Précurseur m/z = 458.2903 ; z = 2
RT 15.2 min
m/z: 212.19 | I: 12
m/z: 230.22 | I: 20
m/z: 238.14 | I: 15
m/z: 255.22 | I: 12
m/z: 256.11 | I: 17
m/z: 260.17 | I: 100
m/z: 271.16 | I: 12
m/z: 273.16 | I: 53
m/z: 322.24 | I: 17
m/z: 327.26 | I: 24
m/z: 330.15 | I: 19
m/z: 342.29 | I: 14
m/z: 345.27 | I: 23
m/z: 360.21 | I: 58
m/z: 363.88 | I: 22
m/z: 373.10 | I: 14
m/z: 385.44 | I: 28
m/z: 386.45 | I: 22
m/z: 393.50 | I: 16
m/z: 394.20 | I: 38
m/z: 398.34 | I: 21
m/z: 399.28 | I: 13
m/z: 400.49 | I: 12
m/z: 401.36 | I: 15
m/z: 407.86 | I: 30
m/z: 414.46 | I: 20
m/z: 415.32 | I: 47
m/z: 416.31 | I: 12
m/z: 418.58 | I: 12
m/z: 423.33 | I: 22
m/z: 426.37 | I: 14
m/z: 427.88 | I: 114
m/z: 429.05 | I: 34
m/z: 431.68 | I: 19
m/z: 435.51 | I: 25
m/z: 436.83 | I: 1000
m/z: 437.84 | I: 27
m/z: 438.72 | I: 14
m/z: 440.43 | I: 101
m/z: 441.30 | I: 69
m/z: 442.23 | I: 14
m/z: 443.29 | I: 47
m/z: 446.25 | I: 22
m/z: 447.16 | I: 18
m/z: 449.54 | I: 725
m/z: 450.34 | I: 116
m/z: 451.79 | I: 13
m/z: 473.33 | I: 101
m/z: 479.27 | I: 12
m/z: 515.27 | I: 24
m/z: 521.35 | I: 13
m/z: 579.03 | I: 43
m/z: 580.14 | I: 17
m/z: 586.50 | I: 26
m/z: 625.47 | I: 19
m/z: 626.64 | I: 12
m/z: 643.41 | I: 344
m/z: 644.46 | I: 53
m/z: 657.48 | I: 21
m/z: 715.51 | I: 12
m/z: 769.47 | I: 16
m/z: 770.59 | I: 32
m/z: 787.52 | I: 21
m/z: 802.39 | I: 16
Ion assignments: y(3) = 360.21, y(4) = 473.33, y(5) = 586.50, y(6) = 643.41, b(2) = 273.16, b(4) = 443.29, a(4) = 415.32, precursor-H2O++ = 449.54, y(6) iso1 = 644.46
First choice: [Carbamyl]-TKGILGRK
Certainty: 60%
Could also be: TK[Carbamyl]GILGRK, 25%
Protein: Large ribosomal subunit protein uL3 (rplC, P42920)
Protein positions: 2-9
Taxon: Bacillus subtilis

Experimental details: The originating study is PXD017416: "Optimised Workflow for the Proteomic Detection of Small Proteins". This sample is of Bacillus subtilis subsp. subtilis str. 168 origin. The sample: strain: 168 trp+; material: cells; extract: Lys-C digest; method: LTQ Orbitrap Elite, CID. Fragmentation mode: CID. Expect fragment mass errors of up to 0.5 m/z.